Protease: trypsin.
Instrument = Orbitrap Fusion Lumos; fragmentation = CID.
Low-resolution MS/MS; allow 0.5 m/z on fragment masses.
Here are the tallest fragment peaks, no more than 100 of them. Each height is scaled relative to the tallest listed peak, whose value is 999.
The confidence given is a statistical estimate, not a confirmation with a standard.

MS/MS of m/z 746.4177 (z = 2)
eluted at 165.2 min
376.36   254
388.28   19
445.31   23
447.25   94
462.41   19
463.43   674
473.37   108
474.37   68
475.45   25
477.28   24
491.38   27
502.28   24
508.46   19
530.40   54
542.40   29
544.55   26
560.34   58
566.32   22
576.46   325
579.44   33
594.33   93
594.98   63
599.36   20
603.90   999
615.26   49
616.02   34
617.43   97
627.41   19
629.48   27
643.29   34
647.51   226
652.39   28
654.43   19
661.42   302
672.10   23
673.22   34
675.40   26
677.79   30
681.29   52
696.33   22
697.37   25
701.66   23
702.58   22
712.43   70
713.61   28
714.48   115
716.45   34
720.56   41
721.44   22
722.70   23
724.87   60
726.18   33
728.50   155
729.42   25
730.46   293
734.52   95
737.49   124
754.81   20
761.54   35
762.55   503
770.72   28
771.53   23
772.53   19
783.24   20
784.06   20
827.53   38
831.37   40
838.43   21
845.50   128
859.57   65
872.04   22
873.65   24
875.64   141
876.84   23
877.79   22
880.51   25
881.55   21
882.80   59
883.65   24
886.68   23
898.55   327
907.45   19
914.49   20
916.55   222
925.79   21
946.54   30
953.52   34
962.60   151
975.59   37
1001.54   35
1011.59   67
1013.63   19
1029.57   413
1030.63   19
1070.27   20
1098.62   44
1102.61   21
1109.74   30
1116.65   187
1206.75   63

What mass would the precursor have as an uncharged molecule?
Using (m/z − 1.00728) × 2, the mass is 1490.821 Da.

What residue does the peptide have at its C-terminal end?
Lysine (K)

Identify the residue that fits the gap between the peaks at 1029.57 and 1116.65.
The gap comes to 87.08. The residue that fits is serine (S), residue mass 87.03.

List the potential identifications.
GIDPFSLDALSK[TMT6plex]
Posterior probability: 99%

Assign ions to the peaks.
376.36: y1 +K[TMT6plex]
463.43: y2 +S
576.46: y3 +L
647.51: y4 +A
762.55: y5 +D
875.64: y6 +L
962.60: y7 +S
1109.74: y8 +F
1206.75: y9 +P
603.90: y9^2+
661.42: y10^2+ +D
530.40: b5
617.43: b6 +S
730.46: b7 +L
845.50: b8 +D
916.55: b9 +A
1029.57: b10 +L
1116.65: b11 +S
629.48: y4-H2O
599.36: b6-H2O
712.43: b7-H2O
827.53: b8-H2O
898.55: b9-H2O
1011.59: b10-H2O
1098.62: b11-H2O
502.28: a5
737.49: prec-H2O^2+
713.61: b7-H2O 13C
876.84: y6 13C
1030.63: b10 13C

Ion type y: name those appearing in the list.
y1, y2, y3, y4, y5, y6, y7, y8, y9 and y10.

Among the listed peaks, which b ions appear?
b5, b6, b7, b8, b9, b10 and b11.